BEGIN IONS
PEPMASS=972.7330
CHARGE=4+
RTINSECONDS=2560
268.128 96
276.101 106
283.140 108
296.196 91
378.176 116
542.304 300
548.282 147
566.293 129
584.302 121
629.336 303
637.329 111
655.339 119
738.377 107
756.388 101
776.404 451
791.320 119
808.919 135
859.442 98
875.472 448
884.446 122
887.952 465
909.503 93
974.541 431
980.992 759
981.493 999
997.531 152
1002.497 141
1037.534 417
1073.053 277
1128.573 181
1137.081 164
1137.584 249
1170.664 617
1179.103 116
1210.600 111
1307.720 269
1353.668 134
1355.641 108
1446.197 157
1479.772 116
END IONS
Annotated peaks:
y5+ 542.304
y6+ 629.336
y7+ 776.404
y8+ 875.472
y9+ 974.541
y11+ 1170.664
y12+ 1307.720
y14+ 1479.772
y15++ 808.919
y16++ 859.442
y17++ 887.952
y18++ 980.992
y19++ 1037.534
y20++ 1073.053
y21++ 1137.081
y22++ 1210.600
y27++ 1446.197
b7+ 584.302
b8+ 655.339
b9+ 756.388
b10+ 884.446
b11+ 997.531
b15+ 1355.641
y21-NH3++ 1128.573
b7-H2O+ 566.293
b8-H2O+ 637.329
b9-H2O+ 738.377
internal M[Oxidation]Q 276.101
internal PVV 296.196
y18++ isotope 981.493
y21++ isotope 1137.584
Candidate sequences: {"AGPSTGLATQIGEGDLM[Oxidation]QAIWGTHGDHPVVVFSPGNVR": "99%"}
PTMs: oxidation on M17 | Calculated monoisotopic mass: 3886.9061 Da | Share of listed intensity explained: 88% | Cleavages seen: 22 of 37 | Protein: OorA subunit of 2-oxoglutarate:acceptor oxidoreductase (COPRO5265_1079, B5Y9E3) | Location: 106-143 | Order not fixed by the main ion series: A1-L7, G12-D15, G25-D26, P28-V29, P34-R38

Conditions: Protease used: trypsin. Instrument = Q Exactive; fragmentation = HCD.